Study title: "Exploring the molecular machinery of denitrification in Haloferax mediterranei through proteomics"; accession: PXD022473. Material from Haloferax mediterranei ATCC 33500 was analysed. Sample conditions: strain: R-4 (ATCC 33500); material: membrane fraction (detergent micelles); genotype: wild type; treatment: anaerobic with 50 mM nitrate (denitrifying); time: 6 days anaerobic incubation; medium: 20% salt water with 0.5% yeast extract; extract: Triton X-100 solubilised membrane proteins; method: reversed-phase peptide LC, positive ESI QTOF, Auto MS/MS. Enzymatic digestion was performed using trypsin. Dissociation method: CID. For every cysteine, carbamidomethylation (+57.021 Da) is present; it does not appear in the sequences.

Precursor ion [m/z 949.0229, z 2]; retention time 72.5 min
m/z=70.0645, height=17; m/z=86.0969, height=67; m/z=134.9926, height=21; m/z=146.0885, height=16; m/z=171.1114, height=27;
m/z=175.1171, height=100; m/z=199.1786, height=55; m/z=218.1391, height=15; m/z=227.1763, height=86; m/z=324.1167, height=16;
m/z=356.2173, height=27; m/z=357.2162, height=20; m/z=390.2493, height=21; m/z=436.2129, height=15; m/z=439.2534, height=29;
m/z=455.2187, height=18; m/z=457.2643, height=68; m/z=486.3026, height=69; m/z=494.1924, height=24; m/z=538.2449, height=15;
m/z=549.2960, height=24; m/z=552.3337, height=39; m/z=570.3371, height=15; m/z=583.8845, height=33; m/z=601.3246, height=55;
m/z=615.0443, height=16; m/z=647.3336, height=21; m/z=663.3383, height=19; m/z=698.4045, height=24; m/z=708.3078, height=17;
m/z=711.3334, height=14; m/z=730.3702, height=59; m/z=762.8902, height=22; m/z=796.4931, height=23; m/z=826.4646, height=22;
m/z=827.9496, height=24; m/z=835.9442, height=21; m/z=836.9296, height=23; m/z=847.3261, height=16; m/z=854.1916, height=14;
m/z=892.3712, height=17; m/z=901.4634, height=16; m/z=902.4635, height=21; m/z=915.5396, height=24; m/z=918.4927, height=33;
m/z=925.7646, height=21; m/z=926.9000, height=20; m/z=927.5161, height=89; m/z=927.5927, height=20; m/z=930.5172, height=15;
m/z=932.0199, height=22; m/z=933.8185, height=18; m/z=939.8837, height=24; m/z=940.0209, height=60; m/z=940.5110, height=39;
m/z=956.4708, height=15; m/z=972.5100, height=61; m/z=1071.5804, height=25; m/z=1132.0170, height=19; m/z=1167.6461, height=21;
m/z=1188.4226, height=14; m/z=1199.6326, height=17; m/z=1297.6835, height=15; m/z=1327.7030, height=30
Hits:
- LIETLQQVAK[Carbamyl]EDPTIR - 90%
Mods: carbamylation on K10 | Elemental formula: C82H141N23O28 | Monoisotopic mass: 1896.0316 Da | Mass error: -0.2 ppm | Intensity explained: 55% | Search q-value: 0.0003 | Protein match: Elongation factor 2 (tef2, I3R1H0) | Location: 406-421 | Residues the ladder does not order: P13-I15
Peak assignments:
70.0645: immonium P
86.0969: immonium L/I
171.1114: int(VA)
175.1171: y1
199.1786: a2
227.1763: b2
356.2173: b3
439.2534: b4-H2O
457.2643: b4
486.3026: y4
552.3337: b5-H2O
601.3246: y5
698.4045: b6
730.3702: y6
762.8902: y13-NH3++
826.4646: b7
835.9442: y14++
901.4634: y7
940.0209: precursor-H2O++
940.5110: precursor-NH3++
972.5100: y8
1071.5804: y9
1199.6326: y10
1327.7030: y11